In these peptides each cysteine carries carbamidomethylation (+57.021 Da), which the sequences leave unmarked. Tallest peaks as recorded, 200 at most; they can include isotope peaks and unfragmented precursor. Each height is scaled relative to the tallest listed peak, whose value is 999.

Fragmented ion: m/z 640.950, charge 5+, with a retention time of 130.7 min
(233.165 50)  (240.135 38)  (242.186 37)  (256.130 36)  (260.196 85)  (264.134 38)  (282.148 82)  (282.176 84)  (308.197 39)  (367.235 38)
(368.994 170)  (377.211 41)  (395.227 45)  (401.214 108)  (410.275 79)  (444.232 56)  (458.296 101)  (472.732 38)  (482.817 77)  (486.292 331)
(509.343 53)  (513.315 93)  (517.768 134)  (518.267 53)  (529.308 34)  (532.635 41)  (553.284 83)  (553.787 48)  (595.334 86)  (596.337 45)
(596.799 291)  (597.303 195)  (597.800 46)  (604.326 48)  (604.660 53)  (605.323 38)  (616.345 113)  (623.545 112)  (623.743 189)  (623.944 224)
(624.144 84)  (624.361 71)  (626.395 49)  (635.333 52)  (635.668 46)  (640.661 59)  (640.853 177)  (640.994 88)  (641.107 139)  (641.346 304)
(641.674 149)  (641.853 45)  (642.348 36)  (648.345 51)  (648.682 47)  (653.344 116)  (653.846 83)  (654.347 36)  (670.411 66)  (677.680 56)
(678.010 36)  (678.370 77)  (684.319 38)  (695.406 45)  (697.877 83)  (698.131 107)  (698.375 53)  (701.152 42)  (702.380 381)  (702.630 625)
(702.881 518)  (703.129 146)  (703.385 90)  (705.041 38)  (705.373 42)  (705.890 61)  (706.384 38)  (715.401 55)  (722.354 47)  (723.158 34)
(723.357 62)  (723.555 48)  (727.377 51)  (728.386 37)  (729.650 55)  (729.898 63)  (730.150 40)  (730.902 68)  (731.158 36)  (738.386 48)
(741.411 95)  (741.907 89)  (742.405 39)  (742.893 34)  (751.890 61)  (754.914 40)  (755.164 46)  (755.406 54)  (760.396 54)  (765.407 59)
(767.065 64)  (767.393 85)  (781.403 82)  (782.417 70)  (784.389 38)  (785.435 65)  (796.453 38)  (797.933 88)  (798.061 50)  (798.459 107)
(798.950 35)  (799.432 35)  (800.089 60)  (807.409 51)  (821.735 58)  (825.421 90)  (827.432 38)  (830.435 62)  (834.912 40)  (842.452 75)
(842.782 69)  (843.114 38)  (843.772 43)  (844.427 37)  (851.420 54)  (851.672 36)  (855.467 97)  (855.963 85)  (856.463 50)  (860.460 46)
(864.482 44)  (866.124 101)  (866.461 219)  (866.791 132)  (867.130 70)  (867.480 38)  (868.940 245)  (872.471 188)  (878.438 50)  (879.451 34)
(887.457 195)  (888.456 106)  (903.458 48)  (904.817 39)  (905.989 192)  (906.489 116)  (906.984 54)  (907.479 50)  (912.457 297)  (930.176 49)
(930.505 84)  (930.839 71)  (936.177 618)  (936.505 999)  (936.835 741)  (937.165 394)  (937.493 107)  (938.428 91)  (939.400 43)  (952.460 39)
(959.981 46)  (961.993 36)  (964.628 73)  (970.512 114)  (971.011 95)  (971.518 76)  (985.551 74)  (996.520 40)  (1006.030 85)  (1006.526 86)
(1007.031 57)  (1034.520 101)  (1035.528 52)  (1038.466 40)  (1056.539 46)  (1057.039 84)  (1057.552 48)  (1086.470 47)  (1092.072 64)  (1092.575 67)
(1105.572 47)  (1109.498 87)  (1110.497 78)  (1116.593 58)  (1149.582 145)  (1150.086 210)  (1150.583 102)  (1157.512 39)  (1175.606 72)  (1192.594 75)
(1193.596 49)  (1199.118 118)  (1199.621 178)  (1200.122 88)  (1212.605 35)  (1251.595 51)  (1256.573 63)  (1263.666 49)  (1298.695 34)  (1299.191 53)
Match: SPPIPLAKVDATAETDLAKRFDVSGYPTLK
Reliability: 0.99
PTMs: none
Molecular formula: C145H234N36O45
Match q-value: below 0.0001
Organism: Homo sapiens
Measured neutral mass: 3199.714 Da
Order not fixed by the main ion series: P5-L6, D16-L17, K19-D22, S24-Y26, P27-T28, L29-K30
Fragment ions: 260.196 is y_2, 458.296 is y_4, 765.407 is y_7, 864.482 is y_8, 705.890 is y_12++, 741.411 is y_13++, 855.467 is y_15++, 905.989 is y_16++, 604.326 is y_16+++, 970.512 is y_17++, 1006.030 is y_18++, 1056.539 is y_19++, 1092.072 is y_20++, 1149.582 is y_21++, 1199.118 is y_22++, 842.452 is y_23+++, 1298.695 is y_24++, 866.124 is y_24+++, 936.177 is y_26+++, 623.545 is y_29^5, 282.148 is b_3, 395.227 is b_4, 860.460 is b_17++, 242.186 is y_2-H2O, 961.993 is y_17-NH3++, 264.134 is b_3-H2O, 887.457 is b_18-NH3++, 367.235 is a_4, 308.197 is internal PPI, 410.275 is internal PLAK, 509.343 is internal PLAKV, 604.660 is y_16+++ isotope, 623.743 is y_29^5 isotope, 623.944 is y_29^5 2nd isotope, 624.144 is y_29^5 3rd isotope, 741.907 is y_13++ isotope, 742.405 is y_13++ 2nd isotope, 842.782 is y_23+++ isotope, 843.114 is y_23+++ 2nd isotope, 855.963 is y_15++ isotope, 856.463 is y_15++ 2nd isotope, 866.461 is y_24+++ isotope, 866.791 is y_24+++ 2nd isotope, 867.130 is y_24+++ 3rd isotope, 906.489 is y_16++ isotope, 906.984 is y_16++ 2nd isotope, 907.479 is y_16++ 3rd isotope, 936.505 is y_26+++ isotope, 936.835 is y_26+++ 2nd isotope, 937.165 is y_26+++ 3rd isotope, 971.011 is y_17++ isotope, 971.518 is y_17++ 2nd isotope, 1006.526 is y_18++ isotope, 1007.031 is y_18++ 2nd isotope, 1057.039 is y_19++ isotope, 1092.575 is y_20++ isotope, 1150.086 is y_21++ isotope, 1150.583 is y_21++ 2nd isotope, 1199.621 is y_22++ isotope, 1200.122 is y_22++ 2nd isotope, 1299.191 is y_24++ isotope
Probable second peptide in the scan: VSSFEEKMISDAIPELK/3 at m/z 641.66, with 486.292 is y_4, 670.411 is y_6, 785.435 is y_7, 872.471 is y_8, 938.428 is b_8, 985.551 is y_9, 1116.593 is y_10

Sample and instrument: The study covers Homo sapiens and Mus musculus. Digestion protease: trypsin. These spectra were measured on Q Exactive.